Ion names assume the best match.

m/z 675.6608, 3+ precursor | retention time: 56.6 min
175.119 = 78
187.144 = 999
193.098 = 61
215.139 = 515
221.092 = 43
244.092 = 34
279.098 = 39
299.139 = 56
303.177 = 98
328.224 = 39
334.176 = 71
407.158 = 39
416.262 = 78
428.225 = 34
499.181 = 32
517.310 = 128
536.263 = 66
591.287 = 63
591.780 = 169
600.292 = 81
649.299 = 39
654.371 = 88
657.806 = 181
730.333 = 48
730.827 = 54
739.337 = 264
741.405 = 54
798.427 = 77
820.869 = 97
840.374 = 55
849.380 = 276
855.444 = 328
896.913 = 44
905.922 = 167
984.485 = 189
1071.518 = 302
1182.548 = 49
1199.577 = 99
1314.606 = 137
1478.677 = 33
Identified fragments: 187.144 -> a2; 215.139 -> b2; 855.444 -> y8; 1071.518 -> y10; 849.380 -> y15(2+); 739.337 -> y13(2+); 984.485 -> y9; 657.806 -> y12(2+); 591.780 -> y11-NH3(2+); 905.922 -> y16(2+); 1314.606 -> y12; 517.310 -> y4; 1199.577 -> y11; 303.177 -> y2; 820.869 -> y14(2+); 654.371 -> y5; 600.292 -> y11(2+); 175.119 -> y1; 416.262 -> y3; 798.427 -> y7; 334.176 -> internal-LGY; 536.263 -> y10(2+); 591.287 -> y11-H2O(2+); 193.098 -> internal-GY-CO; 840.374 -> y15-H2O(2+); 730.827 -> y13-NH3(2+); 741.405 -> y6; 1182.548 -> y11-NH3; 730.333 -> y13-H2O(2+); 896.913 -> y16-H2O(2+); 221.092 -> internal-GY; 407.158 -> internal-YN(+0.98)Q; 649.299 -> y12-NH3(2+); 328.224 -> b3; 279.098 -> internal-YN(+0.98); 244.092 -> internal-N(+0.98)Q; 428.225 -> y8(2+); 499.181 -> internal-GYYN(+0.98)
Top hit: TLLGYYN(+0.98)QSEGGSHTIQR
Conf.: firm
Modifications: deamidation on N7; Formula: C87H133N25O31; Cleavages seen: 16 of 17; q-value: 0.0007; Order taken from the database: T1-L2

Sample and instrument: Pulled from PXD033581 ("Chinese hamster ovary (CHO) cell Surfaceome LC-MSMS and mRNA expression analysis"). The sample was taken from Cricetulus griseus. Conditions of this sample: strain: CHO cells; material: cells; extract: cell surface capture N-glycopeptides (biotin hydrazide, streptavidin, PNGaseF release). Digestion enzyme: trypsin. Spectra from Q Exactive HF-X.